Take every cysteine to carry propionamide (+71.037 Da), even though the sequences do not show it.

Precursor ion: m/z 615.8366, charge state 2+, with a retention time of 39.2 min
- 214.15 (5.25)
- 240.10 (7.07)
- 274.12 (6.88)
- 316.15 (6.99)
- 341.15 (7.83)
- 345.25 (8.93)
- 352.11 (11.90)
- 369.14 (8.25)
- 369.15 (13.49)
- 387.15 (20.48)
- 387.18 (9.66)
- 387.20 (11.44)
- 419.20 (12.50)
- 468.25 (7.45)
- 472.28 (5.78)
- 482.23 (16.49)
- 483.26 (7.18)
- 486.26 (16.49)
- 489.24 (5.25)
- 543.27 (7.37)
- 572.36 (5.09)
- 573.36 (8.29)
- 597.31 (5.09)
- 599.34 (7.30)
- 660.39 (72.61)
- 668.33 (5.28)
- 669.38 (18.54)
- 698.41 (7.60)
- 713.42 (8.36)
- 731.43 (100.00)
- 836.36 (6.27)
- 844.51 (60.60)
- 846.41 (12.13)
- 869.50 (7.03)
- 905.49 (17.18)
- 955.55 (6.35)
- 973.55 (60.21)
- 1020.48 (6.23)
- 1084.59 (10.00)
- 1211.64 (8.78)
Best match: EQELASEVVVK [confident, 99%]
Modifications: none
Theoretical neutral mass: 1229.6503 Da
Precursor error: +6.8 ppm
Matched intensity: 64%
Cleavages seen: 6 of 10
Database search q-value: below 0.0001
Protein: Dynein regulatory complex subunit 4 (GAS8, O95995)
Position in protein: 151-161
Species: Homo sapiens
Measured neutral mass: 1229.659 Da
Order not shown by the fragments: E1-Q2, E7-V8, V9-K11
Marked peaks:
345.25 → y3
573.36 → y5
660.39 → y6
731.43 → y7
844.51 → y8
973.55 → y9
387.15 → b3
713.42 → y7-H2O
955.55 → y9-H2O
1084.59 → y10-NH3
240.10 → b2-H2O
369.14 → b3-H2O
482.23 → b4-H2O
316.15 → internal SEV
387.18 → internal ASEV

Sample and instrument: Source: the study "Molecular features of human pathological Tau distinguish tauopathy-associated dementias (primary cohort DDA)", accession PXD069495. Sample species: Homo sapiens. Recorded for this sample: material: cerebral cortex; clinical group: Alzheimer disease; extract: sarkosyl-insoluble fraction. Enzyme used for proteolysis: trypsin. The data come from timsTOF Pro.